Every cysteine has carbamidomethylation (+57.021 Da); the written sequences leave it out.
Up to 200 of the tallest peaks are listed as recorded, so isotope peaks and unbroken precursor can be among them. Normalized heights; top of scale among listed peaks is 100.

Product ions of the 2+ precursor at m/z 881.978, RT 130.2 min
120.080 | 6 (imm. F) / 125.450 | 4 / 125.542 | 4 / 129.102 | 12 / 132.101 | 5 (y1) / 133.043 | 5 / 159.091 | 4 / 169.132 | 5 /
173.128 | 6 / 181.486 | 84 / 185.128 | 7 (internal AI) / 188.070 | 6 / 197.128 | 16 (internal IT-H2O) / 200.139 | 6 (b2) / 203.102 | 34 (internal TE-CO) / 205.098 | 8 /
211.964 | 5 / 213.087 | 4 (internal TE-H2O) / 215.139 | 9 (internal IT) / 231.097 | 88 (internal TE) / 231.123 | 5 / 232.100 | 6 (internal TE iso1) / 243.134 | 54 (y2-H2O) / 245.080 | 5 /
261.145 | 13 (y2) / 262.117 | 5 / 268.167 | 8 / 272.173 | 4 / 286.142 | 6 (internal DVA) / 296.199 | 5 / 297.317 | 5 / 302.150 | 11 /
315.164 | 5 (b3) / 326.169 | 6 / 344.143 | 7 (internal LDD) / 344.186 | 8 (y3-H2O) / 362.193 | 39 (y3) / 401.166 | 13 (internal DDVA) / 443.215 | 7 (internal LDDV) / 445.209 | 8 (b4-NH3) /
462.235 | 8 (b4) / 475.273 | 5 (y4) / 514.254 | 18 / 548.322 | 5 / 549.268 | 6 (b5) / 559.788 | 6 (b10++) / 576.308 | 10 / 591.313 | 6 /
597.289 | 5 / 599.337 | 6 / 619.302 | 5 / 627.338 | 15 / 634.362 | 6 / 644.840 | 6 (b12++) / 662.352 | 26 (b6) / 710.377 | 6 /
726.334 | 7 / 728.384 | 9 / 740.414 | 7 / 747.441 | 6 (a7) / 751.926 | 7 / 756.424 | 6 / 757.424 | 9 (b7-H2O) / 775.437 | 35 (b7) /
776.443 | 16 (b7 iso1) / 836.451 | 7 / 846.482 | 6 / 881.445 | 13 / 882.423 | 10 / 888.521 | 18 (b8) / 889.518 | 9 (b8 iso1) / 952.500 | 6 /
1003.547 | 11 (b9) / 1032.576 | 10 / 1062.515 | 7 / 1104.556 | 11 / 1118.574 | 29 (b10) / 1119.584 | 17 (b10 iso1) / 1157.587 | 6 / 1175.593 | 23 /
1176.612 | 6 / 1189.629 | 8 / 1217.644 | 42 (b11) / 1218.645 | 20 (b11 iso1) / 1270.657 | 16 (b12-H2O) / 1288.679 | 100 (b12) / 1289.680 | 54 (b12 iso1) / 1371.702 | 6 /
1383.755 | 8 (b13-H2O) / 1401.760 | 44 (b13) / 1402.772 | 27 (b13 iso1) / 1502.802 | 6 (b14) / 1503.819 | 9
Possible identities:
  AKDFSLILDDVAITEL | confident, 99%
PTMs: none; Formula: C80H131N17O27; Calculated monoisotopic mass: 1761.9400 Da; Share of listed intensity explained: 66%; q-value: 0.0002; From protein: Prohibitin-2 (PHB2, Q99623); Position in protein: 172-187; Neutral mass: 1761.941 Da; Peptide ends: one end was not made by the enzyme; Residues the ladder does not order: A1-K2

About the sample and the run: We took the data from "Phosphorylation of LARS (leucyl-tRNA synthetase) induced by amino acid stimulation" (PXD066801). Biological source: Homo sapiens. The sample: strain: HEK293T; material: cells; genotype: overexpression of FLAG-tagged LARS; extract: anti-FLAG affinity purification, in-gel digest of LARS band. Digestion protease: trypsin. The measurements were made on Orbitrap Eclipse.